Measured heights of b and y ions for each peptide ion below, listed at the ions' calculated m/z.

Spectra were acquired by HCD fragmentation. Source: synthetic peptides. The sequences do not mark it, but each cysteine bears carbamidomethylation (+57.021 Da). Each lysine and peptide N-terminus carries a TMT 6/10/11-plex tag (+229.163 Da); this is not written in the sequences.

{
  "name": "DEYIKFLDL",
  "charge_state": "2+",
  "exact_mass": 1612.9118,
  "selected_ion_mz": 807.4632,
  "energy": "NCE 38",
  "peakList": [[247.1288,10,"y2"],[345.1971,350,"b1"],[474.2397,310,"b2"],[554.3262,420,"b5++"],[627.8604,430,"b6++"],[637.3031,360,"b3"],[684.4024,270,"b7++"],[741.9159,1000,"b8++"],[750.3871,280,"b4"],[864.5392,170,"y5"],[977.6233,50,"y6"],[1107.6450,10,"b5"],[1140.6866,50,"y7"],[1269.7292,50,"y8"]]
}

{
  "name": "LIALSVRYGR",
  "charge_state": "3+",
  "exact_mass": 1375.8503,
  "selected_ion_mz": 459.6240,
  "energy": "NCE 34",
  "peakList": [[175.1190,260,"y1"],[232.1404,110,"y2"],[325.6903,100,"y5++"],[343.2543,240,"b1"],[369.2063,50,"y6++"],[395.2037,270,"y3"],[456.3383,370,"b2"],[461.2669,140,"y8++"],[491.8342,150,"b7++"],[517.8089,380,"y9++"],[527.3754,1000,"b3"],[601.8766,200,"b9++"],[640.4595,240,"b4"],[727.4915,190,"b5"],[737.4053,60,"y6"],[850.4894,50,"y7"]]
}

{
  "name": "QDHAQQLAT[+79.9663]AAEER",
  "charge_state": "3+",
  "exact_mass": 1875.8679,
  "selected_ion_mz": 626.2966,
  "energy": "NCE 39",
  "peakList": [[175.1190,510,"y1"],[288.1428,10,"y5++"],[304.1616,360,"y2"],[305.6609,1000,"b3++"],[341.1795,400,"b4++"],[358.2288,200,"b1"],[405.2088,830,"b5++"],[433.2041,60,"y3"],[469.2381,610,"b6++"],[473.2557,590,"b2"],[504.2412,160,"y4"],[525.7802,90,"b7++"],[561.2987,20,"b8++"],[575.2784,190,"y5"],[610.3146,380,"b3"],[681.3517,290,"b4"],[702.8170,30,"y12++"],[809.4103,110,"b5"],[851.8854,50,"b13++"],[937.4689,20,"b6"],[940.4136,10,"y8"],[1068.4722,10,"y9"]]
}

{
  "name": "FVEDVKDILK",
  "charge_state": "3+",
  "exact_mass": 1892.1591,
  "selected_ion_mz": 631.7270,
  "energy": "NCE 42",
  "peakList": [[376.2757,1000,"y1"],[377.2386,520,"b1"],[476.3070,270,"b2"],[489.3598,530,"y2"],[537.8680,100,"y5++"],[587.4022,790,"y6++"],[588.8551,100,"b6++"],[602.4438,560,"y3"],[605.3496,230,"b3"],[644.9156,120,"y7++"],[646.3685,890,"b7++"],[702.9106,160,"b8++"],[709.4370,150,"y8++"],[717.4708,260,"y4"],[720.3766,820,"b4"],[758.9712,220,"y9++"],[759.4526,220,"b9++"],[819.4450,150,"b5"],[1074.7288,30,"y5"],[1291.7299,40,"b7"]]
}

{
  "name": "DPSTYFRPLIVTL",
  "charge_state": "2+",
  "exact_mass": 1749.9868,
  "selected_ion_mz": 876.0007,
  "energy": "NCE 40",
  "peakList": [[132.1019,30,"y1"],[233.1496,80,"y2"],[345.1971,1000,"b1"],[442.2499,50,"b2"],[529.2819,50,"b3"],[548.7849,60,"b7++"],[630.3297,180,"b4"],[653.8533,50,"b9++"],[655.4389,30,"y6"],[710.3953,60,"b10++"],[759.9295,40,"b11++"],[793.3929,270,"b5"],[811.5400,40,"y7"],[940.4614,50,"b6"],[1121.6718,40,"y9"],[1222.7194,40,"y10"],[1406.8042,690,"y12"]]
}